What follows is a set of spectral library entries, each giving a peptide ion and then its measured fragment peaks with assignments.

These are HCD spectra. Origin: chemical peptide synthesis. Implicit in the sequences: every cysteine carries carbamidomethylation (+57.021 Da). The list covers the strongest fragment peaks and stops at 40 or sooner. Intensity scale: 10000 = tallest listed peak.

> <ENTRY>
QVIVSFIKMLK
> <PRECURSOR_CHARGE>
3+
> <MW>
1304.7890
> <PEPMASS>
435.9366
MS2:
120.081;469 (immonium F)
129.102;311 (y1-H2O)
147.113;229 (y1)
183.113;710
185.165;388 (int. VI-CO)
199.181;396
200.139;430 (a2)
207.113;632 (int. SF-CO)
211.108;275 (b2-NH3)
213.160;234 (int. VI)
227.174;231
228.134;188 (b2)
233.095;463
235.108;223 (int. SF)
261.089;179
296.196;229
324.191;370 (b3-NH3)
360.228;980 (y9³⁺)
390.246;187 (y6²⁺)
400.250;171
423.260;185 (b4-NH3)
429.578;167
429.933;10000 (p-H2O³⁺)
433.762;2236 (y7²⁺)
449.287;794
483.296;2238 (y8²⁺)
507.810;1144
519.332;270 (y4)
522.822;1594
539.298;211
539.839;2076 (y9²⁺)
546.337;299
548.379;442
589.373;225 (y10²⁺)
624.854;214
642.430;223
643.431;524
644.888;1131
779.482;180 (y6)
866.517;436 (y7)
Chance of being right: 99%

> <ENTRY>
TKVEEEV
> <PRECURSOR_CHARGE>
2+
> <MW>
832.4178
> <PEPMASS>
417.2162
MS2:
118.086;8218 (y1)
129.102;2484
183.113;615
212.139;666 (b2-H2O)
229.118;4587 (y2-H2O)
230.150;3101 (b2)
232.111;5439
241.082;736 (int. EE-H2O)
247.129;648 (y2)
259.092;931 (int. EE)
260.107;1907
311.208;516 (b3-H2O)
329.218;1064 (b3)
331.143;796
340.150;556
344.679;1012
349.671;843 (b6-H2O²⁺)
358.161;2167 (y3-H2O)
358.677;1361 (b6²⁺)
376.172;642 (y3)
385.208;855
391.194;1089
408.705;1692 (p-NH3²⁺)
440.251;975 (b4-H2O)
458.261;1552 (b4)
487.204;1917 (y4-H2O)
504.278;1672
514.251;558
569.294;1643 (b5-H2O)
575.315;10000
587.304;3389 (b5)
604.282;563 (y5)
615.299;606
643.294;1046
646.371;568
674.383;607
680.326;609
698.336;2465 (b6-H2O)
716.346;7729 (b6)
732.378;536 (y6)
Chance of being right: 99%